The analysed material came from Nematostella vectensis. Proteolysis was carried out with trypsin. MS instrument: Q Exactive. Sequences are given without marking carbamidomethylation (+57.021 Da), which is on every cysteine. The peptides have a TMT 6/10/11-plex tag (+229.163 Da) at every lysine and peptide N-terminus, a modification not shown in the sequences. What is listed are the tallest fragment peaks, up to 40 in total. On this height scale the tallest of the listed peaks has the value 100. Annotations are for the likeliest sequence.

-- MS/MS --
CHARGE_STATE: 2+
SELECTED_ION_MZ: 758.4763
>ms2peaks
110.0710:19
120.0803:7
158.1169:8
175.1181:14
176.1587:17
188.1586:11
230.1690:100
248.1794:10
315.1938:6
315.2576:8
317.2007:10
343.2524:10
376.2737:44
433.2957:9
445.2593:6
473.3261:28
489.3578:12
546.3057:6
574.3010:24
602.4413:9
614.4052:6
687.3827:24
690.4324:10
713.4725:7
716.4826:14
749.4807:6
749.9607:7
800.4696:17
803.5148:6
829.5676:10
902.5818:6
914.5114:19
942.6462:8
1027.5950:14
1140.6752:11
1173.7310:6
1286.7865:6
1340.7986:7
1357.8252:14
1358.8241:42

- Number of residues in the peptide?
  9 residues long.

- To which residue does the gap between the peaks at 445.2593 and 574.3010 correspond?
  Delta = 129.0417; match: glutamate (E) (residue mass 129.0426).

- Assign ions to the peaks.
  y1 +K (376.2737), y2 +L (489.3578), y3 +L (602.4413), y4 +N (716.4826), y5 +I (829.5676), y6 +L (942.6462), b1 +S (317.2007), b2 +Q (445.2593), b3 +E (574.3010), b4 +L (687.3827), b5 +I (800.4696), b6 +N (914.5114), b7 +L (1027.5950), b8 +L (1140.6752), a3 (546.3057), precursor-NH3++ (749.9607), whole tag (230.1690)

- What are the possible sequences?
  SQELINLLK
Assignment confidence: 0.99
Other contenders: none close